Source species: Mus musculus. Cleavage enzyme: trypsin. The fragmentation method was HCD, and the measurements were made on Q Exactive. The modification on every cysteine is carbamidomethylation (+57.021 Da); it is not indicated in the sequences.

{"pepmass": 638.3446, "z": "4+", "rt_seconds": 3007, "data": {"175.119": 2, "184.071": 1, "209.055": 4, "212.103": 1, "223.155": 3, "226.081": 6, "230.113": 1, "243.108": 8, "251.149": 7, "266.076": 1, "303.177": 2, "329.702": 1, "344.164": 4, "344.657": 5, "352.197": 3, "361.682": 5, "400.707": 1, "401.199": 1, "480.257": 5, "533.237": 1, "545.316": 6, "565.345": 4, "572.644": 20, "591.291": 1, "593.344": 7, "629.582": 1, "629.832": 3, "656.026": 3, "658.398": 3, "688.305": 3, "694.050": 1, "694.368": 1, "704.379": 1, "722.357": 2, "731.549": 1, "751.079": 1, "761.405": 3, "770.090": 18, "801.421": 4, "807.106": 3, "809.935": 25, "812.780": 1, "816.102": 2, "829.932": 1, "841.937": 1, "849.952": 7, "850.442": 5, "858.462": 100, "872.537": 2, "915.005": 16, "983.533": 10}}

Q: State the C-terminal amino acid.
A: Arginine (R)

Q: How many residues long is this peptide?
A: It has 21 residues.

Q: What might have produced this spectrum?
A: NQGATIHLPPSNRYETLLK[GG]QR
How sure: near certain

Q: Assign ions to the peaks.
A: y1+ = 175.12; int GAT-H2O = 212.10; int IH-CO = 223.16; b2-NH3+ = 226.08; int GAT = 230.11; b2+ = 243.11; int IH = 251.15; y2+ = 303.18; y4++ = 329.70; int TIH = 352.20; b7++ = 361.68; y3+ = 545.32; y13+++ = 572.64; y15+++ = 656.03; y4+ = 658.40; b7+ = 722.36; y18+++ = 751.08; y11++ = 761.41; y19+++ = 770.09; y12-NH3++ = 801.42; y12++ = 809.94; y20+++ = 812.78; y13-NH3++ = 849.95; y13++ = 858.46; y6+ = 872.54; y14++ = 915.01; y15++ = 983.53

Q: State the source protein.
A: Cytoplasmic FMR1-interacting protein 1 (Cyfip1, Q7TMB8), residues 733 to 753.